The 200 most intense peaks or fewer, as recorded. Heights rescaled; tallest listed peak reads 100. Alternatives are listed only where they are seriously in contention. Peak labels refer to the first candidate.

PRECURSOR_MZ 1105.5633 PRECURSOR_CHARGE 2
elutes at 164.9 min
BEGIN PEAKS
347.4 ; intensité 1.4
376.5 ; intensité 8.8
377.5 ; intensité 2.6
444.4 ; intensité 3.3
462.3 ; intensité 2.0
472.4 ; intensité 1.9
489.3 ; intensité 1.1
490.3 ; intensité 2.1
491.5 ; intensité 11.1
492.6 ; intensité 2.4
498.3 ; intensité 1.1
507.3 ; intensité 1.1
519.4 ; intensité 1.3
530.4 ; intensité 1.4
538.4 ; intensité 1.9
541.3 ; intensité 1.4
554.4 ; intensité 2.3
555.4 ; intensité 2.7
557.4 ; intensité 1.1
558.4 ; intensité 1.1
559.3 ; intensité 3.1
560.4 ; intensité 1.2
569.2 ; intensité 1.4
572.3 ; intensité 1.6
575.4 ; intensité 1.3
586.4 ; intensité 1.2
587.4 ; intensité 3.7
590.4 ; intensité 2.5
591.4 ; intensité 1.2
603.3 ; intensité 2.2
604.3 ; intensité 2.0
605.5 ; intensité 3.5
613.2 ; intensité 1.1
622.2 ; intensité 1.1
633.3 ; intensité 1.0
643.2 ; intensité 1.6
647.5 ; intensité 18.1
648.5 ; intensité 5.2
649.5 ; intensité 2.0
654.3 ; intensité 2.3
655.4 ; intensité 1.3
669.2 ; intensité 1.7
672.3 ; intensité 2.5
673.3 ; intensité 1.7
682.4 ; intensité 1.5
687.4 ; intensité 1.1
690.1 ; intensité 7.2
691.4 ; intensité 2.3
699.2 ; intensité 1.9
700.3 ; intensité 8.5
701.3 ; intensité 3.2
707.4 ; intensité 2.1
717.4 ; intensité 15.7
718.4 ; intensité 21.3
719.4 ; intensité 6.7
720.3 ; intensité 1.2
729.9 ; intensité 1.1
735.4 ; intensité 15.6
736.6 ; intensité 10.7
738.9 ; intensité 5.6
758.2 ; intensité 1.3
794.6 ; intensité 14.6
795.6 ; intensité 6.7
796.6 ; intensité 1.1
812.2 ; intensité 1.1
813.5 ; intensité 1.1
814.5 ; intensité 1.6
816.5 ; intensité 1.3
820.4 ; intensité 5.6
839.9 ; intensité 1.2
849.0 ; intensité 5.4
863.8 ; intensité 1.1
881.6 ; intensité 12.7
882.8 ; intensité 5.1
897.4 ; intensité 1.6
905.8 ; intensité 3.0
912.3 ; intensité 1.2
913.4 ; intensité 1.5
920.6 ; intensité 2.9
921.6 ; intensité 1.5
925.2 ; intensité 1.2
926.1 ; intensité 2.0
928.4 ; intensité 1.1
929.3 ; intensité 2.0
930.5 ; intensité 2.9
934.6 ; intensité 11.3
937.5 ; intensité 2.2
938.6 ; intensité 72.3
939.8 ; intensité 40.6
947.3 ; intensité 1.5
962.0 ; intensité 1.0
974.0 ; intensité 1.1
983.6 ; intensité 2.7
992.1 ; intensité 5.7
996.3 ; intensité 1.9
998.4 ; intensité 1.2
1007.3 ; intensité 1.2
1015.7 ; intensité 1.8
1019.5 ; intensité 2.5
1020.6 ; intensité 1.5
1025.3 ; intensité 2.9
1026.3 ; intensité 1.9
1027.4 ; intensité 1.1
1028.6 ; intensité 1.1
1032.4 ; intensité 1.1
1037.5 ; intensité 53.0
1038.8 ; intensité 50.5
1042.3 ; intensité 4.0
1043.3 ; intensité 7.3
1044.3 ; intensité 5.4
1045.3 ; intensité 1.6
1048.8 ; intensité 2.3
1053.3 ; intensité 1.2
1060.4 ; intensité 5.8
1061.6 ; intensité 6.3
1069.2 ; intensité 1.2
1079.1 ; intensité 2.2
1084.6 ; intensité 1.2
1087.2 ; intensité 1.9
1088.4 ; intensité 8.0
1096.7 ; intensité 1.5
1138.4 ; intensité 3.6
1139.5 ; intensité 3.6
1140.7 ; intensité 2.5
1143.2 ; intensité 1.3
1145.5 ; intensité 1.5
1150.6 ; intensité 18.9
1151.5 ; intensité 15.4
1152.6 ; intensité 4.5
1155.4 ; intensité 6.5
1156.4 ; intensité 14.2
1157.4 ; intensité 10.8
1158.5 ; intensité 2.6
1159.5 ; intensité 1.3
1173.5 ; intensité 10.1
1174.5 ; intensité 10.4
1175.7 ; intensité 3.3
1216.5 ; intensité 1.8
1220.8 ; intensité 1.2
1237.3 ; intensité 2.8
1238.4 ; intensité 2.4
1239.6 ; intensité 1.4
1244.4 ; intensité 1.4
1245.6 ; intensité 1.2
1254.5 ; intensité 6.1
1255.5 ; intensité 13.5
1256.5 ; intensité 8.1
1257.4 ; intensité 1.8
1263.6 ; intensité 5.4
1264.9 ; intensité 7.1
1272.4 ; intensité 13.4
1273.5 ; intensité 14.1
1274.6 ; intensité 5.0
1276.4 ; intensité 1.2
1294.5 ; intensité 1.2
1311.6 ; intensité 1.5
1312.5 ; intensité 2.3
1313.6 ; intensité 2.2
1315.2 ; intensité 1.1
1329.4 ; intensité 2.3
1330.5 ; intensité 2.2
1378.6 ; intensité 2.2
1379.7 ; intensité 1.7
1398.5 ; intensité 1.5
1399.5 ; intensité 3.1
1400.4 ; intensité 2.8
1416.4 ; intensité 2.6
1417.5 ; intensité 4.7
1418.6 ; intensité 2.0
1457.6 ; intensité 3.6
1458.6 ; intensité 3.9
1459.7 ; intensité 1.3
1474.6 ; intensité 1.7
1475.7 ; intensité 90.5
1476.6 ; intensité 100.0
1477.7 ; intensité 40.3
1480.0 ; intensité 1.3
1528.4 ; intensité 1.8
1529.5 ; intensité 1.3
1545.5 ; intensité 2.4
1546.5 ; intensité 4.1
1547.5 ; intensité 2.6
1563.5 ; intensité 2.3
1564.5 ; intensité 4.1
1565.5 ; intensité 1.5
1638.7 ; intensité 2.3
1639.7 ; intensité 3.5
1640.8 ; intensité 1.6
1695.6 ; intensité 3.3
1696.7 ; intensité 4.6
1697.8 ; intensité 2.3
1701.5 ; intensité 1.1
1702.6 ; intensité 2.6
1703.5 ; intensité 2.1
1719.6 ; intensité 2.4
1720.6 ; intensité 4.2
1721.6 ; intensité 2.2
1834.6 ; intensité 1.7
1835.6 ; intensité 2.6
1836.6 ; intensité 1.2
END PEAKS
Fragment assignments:
mz,ion
376.5,y1
491.5,y2
590.4,y3
647.5,y4
794.6,y5
881.6,y6
938.6,y7
1037.5,y8
1150.6,y9
1475.7,y12
735.4,b7
1060.4,b10
1173.5,b11
1272.4,b12
920.6,y7-H2O
554.4,b6-H2O
717.4,b7-H2O
718.4,b7-NH3
930.5,b9-NH3
1156.4,b11-NH3
1255.5,b12-NH3
707.4,a7
377.5,y1 iso1
492.6,y2 iso1
591.4,y3 iso1
648.5,y4 iso1
719.4,b7-NH3 iso1
795.6,y5 iso1
882.8,y6 iso1
921.6,y7-H2O iso1
1151.5,y9 iso1
1157.4,b11-NH3 iso1
1256.5,b12-NH3 iso1
Potential peptides:
- DLDGNGYPDLIVGSFGVDK(tmt)	0.99
Elemental formula: C96[13C]4H153N22[15N]O33
Calculated monoisotopic mass: 2209.1106 Da
Bond coverage: 10 of 18
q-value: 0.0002
Protein: Integrin alpha-5 (Itga5, P11688)
Species: Mus musculus
Residues the ladder does not order: D1-Y7, P8-L10

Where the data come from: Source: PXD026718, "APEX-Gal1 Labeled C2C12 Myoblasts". organism=Mus musculus. Conditions of this sample: strain: C2C12; material: myoblast cells; treatment: APEX-galectin-1 proximity labeling; extract: streptavidin enrichment of biotinylated proteins. Cleaved with trypsin. Peptides were fragmented with CID and the spectra were recorded on Orbitrap Fusion. Low-resolution MS/MS; allow 0.5 m/z on fragment masses.